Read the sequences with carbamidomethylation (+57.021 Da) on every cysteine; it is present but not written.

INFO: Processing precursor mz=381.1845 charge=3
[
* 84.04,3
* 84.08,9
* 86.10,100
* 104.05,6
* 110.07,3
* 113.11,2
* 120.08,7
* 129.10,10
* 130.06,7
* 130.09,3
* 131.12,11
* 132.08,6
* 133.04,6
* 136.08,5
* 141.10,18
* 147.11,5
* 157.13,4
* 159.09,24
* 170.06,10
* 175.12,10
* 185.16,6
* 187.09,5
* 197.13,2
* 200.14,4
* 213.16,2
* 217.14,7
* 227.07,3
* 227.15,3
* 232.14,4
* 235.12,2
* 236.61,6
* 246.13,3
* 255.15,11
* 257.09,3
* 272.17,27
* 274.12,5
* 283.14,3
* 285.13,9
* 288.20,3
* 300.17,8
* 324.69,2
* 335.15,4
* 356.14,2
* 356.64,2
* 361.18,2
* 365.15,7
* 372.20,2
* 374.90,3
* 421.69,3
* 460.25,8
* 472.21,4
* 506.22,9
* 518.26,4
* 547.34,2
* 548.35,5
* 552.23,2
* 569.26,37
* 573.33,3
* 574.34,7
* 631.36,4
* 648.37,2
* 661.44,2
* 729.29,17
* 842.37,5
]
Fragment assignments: {"86.10": "L/I immonium", "110.07": "H immonium", "133.04": "C(cam) immonium", "159.09": "W immonium", "175.12": "y1", "235.12": "internal-PH", "236.61": "y3 2+", "246.13": "internal-LC-CO", "272.17": "a2", "274.12": "internal-LC", "285.13": "y4 2+", "300.17": "b2", "335.15": "y2", "356.64": "y5-NH3 2+", "365.15": "y5 2+", "421.69": "y6 2+", "472.21": "y3", "506.22": "y7-NH3 2+", "552.23": "y4-NH3", "569.26": "y4", "729.29": "y5", "842.37": "y6"}
Peptide candidates: {"IWLCPHCR": "98%"}
Calculated monoisotopic mass: 1140.5321 Da; Precursor error: -0.4 ppm; Intensity explained: 58%; Source protein: Lysine-specific demethylase 5B (Kdm5b, Q80Y84); Location: 1215-1222; Precursor neutral mass: 1140.532 Da; Order not fixed by the main ion series: I1-W2

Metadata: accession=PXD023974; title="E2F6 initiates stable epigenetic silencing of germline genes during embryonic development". The sample is from Mus musculus. Sample details: strain: E14TG2a embryonic stem cells; material: nuclear extract; genotype: 3xHA-E2F6 expressing; treatment: anti-HA immunoprecipitation. Acquisition was done on Q Exactive Plus.